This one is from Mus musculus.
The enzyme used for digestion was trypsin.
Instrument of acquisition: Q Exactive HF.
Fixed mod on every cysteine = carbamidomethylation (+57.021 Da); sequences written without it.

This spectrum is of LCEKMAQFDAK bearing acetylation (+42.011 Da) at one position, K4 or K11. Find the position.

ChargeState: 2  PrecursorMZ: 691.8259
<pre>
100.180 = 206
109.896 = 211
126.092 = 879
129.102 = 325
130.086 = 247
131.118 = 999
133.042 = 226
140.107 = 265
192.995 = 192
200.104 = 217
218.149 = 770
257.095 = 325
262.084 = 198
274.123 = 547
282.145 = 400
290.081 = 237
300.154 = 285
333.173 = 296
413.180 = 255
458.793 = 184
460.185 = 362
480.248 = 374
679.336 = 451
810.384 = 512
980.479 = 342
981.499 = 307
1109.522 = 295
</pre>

On the basis of y(2) at 218.149, y(6) at 679.336 and y(7) at 810.384, the site that fits is K4, not K11. Modified at K4: LCEK(ac)MAQFDAK.

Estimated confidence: confident
Annotation:
ion	m/z
Imm-K(ac)-NH3	126.09
y(1)-H2O	129.10
y(1)-NH3	130.09
Imm-C(cam)	133.04
y(2)	218.15
b(2)	274.12
y(3)	333.17
int CEK(ac)	460.19
y(4)	480.25
y(6)	679.34
y(7)	810.38
y(8)	980.48
y(9)	1109.52